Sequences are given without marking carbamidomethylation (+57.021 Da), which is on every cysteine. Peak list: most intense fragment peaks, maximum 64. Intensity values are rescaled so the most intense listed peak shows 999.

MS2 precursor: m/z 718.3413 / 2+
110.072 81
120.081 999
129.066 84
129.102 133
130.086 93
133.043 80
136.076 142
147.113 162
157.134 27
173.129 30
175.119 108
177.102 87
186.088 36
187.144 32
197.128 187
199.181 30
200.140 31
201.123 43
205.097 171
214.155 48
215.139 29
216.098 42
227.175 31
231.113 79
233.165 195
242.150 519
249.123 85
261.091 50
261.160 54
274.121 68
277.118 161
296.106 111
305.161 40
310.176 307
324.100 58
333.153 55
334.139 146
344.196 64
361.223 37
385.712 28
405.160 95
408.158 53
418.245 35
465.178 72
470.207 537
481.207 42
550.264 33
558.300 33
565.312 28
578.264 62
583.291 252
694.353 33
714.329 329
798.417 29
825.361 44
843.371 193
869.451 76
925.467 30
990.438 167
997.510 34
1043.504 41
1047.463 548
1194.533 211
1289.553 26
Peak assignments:
mz,ion
120.081,imm F
129.066,b2
129.102,y1-H2O
130.086,y1-NH3
133.043,imm C(cam)
136.076,imm Y
147.113,y1
177.102,internal FG-CO
205.097,internal FG
214.155,a3
233.165,internal LF-CO
242.150,b3
249.123,internal FE-CO
261.091,internal EM
261.160,internal LF
274.121,internal LC
277.118,internal FE
296.106,internal CY-CO
310.176,y2
324.100,internal CY
334.139,internal GFE
405.160,internal MLC
408.158,internal FEM
465.178,internal GFEM
470.207,y3
481.207,internal FGFE
583.291,y4
714.329,y5
825.361,y6-H2O
843.371,y6
990.438,y7
1047.463,y8
1194.533,y9
Shortlist:
1. GALFGFEMLCYK, 99%
Modifications: only the fixed ones | Intensity explained: 81% | Cleavages seen: 10 of 11 | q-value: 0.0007 | Observed mass: 1434.668 Da

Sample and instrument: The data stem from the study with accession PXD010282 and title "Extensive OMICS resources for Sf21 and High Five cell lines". The study covers Spodoptera frugiperda and Trichoplusia ni. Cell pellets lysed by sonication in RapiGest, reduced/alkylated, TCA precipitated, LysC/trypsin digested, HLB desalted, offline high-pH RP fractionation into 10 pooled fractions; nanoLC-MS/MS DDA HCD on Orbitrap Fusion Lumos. Conditions of this sample: strain: Sf21; material: cells; extract: tryptic peptides, high pH reversed-phase prefractionated; method: MaxQuant Andromeda peak list, HCD FTMS. Proteolysis was carried out with trypsin. Processing: isotope clusters collapsed and converted to charge 1; other peaks left as measured.